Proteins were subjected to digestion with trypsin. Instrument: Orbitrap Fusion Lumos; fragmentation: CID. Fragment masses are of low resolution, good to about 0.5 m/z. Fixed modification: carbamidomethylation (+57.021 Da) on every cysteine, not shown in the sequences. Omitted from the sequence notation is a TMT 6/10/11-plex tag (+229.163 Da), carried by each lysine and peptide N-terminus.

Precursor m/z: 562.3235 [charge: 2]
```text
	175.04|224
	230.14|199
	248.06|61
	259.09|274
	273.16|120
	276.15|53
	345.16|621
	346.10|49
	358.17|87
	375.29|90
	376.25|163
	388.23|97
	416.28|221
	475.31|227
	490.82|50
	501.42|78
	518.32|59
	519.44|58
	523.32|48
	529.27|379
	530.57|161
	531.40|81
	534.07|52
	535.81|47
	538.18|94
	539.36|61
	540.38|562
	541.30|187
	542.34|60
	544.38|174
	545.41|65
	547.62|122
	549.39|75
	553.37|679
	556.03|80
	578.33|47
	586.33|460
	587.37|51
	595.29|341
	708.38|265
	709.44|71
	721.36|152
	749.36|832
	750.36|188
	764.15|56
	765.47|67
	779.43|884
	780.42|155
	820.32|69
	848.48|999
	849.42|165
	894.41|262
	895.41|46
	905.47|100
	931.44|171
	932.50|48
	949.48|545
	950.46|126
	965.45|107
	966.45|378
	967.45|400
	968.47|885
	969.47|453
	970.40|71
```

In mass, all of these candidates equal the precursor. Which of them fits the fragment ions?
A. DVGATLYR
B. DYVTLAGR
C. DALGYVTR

C, peptide DALGYVTR. In terms of matched b and y ions, the counts are 5 for A, 7 for B and 14 for C.

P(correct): 99%
What each peak is: 848.48 -> b6, 779.43 -> y7, 749.36 -> b5, 553.37 -> precursor-18^2, 345.16 -> b1, 949.48 -> b7, 586.33 -> b4, 529.27 -> b3, 595.29 -> y5, 259.09 -> y2-17, 708.38 -> y6, 175.04 -> y1, 416.28 -> b2, 750.36 -> b5+i, 931.44 -> b7-18, 849.42 -> b6+i, 780.42 -> y7+i, 721.36 -> a5, 950.46 -> b7+i, 388.23 -> a2, 538.18 -> y4, 375.29 -> y3, 358.17 -> y3-17, 501.42 -> a3, 709.44 -> y6+i, 276.15 -> y2, 587.37 -> b4+i, 578.33 -> y5-17